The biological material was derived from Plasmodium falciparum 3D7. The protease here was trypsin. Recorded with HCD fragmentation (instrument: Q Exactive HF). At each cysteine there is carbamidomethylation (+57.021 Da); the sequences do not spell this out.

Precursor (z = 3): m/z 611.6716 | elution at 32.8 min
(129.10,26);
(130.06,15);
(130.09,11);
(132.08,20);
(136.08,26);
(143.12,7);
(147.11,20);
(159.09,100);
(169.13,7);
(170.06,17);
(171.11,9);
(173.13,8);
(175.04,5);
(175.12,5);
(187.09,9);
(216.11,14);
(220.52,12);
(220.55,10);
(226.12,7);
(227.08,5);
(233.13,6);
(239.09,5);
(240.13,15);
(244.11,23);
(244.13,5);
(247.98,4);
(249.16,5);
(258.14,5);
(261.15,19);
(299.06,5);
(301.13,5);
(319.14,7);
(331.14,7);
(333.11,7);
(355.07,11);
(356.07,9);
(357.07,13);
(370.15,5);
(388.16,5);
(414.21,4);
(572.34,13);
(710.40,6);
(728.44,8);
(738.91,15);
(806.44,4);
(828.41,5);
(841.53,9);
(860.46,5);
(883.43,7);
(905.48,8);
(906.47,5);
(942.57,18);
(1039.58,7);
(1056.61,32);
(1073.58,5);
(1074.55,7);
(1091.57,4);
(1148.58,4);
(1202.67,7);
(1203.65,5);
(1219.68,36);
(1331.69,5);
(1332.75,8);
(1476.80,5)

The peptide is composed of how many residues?
It contains 16 residues.

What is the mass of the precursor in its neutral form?
1831.993 Da, obtained as 3 × (m/z − 1.00728).

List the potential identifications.
IGWGSIYNTLRPTINK, firm

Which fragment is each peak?
159.09: W immonium, 1219.68: y10, 1056.61: y9, 136.08: Y immonium, 129.10: y1-18, 244.11: internal-GW, 147.11: y1, 261.15: y2, 942.57: y8, 240.13: internal-GSI-18, 738.91: y13^2, 216.11: internal-GW-28, 572.34: y5, 130.09: y1-17, 841.53: y7, 171.11: b2, 728.44: y6, 1332.75: y11, 331.14: internal-WGS, 143.12: a2, 1039.58: y9-17, 710.40: y12^2, 244.13: y2-17, 258.14: internal-GSI, 388.16: internal-GWGS, 301.13: internal-GWG, 1476.80: y13, 860.46: y15^2, 414.21: b4

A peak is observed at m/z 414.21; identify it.
m/z 414.21 is identified as b4, representing the first 4 residues (IGWG), charge 1+.

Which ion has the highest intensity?
That's W immonium at m/z 159.09, in other words the immonium ion of tryptophan.

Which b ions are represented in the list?
b2 and b4.

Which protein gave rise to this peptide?
V-type proton ATPase catalytic subunit A (vapA, Q76NM6), residues 559 to 574.